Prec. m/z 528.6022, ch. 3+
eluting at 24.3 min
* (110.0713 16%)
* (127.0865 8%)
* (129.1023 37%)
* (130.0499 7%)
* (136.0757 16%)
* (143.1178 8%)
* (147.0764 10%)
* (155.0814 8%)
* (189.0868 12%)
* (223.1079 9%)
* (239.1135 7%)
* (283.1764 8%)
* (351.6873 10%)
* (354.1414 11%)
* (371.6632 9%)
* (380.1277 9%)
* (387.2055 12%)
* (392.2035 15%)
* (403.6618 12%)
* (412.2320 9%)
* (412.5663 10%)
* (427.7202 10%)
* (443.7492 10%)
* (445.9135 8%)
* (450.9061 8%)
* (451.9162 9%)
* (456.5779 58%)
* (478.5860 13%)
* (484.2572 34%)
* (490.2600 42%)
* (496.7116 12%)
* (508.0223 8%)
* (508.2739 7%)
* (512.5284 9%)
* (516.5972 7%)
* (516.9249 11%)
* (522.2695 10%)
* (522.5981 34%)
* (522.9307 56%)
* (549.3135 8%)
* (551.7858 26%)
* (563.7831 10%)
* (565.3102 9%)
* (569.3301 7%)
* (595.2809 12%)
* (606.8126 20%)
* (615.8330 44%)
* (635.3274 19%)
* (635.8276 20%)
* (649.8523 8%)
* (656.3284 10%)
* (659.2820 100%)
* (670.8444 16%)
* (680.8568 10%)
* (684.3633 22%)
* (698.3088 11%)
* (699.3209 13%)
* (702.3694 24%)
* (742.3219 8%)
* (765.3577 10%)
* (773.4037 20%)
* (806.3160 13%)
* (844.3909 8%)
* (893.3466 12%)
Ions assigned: 565.3102 [y4], 702.3694 [y5], 351.6873 [y5^2], 773.4037 [y6], 387.2055 [y6^2], 443.7492 [y7^2], 508.2739 [y8^2], 551.7858 [y9^2], 615.8330 [y10^2], 684.3633 [y11^2], 456.5779 [y11^3], 490.2600 [y12^3], 354.1414 [b3], 698.3088 [b6], 189.0868 [a2], 522.5981 [p-H2O^3], 522.9307 [p-NH3^3], 569.3301 [int(HRFK)], 110.0713 [H immonium]
Shortlist:
1. DTHKSEIAHRFKD (99%)
PTMs: none
Molecular formula: C68H106N22O22
Monoisotopic mass: 1582.7852 Da
Mass error: -0.3 ppm
Intensity explained: 41%
Cleavages seen: 9 of 12
Observed mass: 1582.785 Da
Residues whose order the peaks leave open: R10-D13

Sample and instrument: Derived from Homo sapiens. Conditions of this sample: extract: HLA-I bound peptides (immunoprecipitation). A protease was not used on the sample before the peptides were measured. Fragmentation: HCD; instrument: Orbitrap Fusion Lumos.